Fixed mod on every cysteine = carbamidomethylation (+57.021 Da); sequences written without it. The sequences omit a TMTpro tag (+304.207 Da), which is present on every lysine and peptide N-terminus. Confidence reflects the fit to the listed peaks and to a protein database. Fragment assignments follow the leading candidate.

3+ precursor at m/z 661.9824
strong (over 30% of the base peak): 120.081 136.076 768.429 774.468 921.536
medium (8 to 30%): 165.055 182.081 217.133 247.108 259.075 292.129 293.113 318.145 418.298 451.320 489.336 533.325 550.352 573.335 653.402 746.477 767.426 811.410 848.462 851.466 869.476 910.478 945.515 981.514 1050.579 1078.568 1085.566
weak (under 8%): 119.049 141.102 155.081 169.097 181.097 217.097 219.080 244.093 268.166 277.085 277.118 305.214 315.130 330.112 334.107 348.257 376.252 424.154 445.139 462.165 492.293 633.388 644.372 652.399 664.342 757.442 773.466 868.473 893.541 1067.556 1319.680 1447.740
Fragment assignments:
mz,ion
182.081,y1+
418.298,b1+
533.325,b2+
774.468,b4+
921.536,b5+
1050.579,b6+
292.129,y2-H2O+
293.113,y2-NH3+
757.442,b4-NH3+
1319.680,b9-CH4SO+
1447.740,b10-CH4SO+
633.388,a3+
746.477,a4+
893.541,a5+
219.080,internal M[Oxidation]A
244.093,internal DQ
259.075,internal EM[Oxidation]-H2O
277.085,internal EM[Oxidation]
277.118,internal FE
315.130,internal ADQ
334.107,internal M[Oxidation]AD
424.154,internal FEM[Oxidation]
462.165,internal M[Oxidation]ADQ
120.081,immonium F
136.076,immonium Y
305.214,tag ion
Putative peptide: LDQLFEM[Oxidation]ADQYQY
Confidence: very strong, 99%
Modified residues: oxidation on M7
Formula: C83[13C]7H131N17[15N]2O29S
Monoisotopic mass: 1982.9256 Da
Bonds covered: 6 of 12
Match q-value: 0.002
Source protein: 2',3'-cyclic-nucleotide 3'-phosphodiesterase (Cnp, P13233)
Residues: 130-142
Measured neutral mass: 1982.925 Da
Peptide ends: one end was not made by the enzyme
Residues the ladder does not order: Q3-L4, M7-Q12

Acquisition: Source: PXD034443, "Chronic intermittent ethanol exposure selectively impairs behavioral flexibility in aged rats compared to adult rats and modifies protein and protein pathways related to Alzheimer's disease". Organism of origin: Rattus norvegicus. Sample conditions: material: hippocampus; time: young adult (8 weeks old at start); tmt mix: ethanol gavage and water gavage rats; fraction: 24. The sample was digested using trypsin. The data come from Q Exactive HF.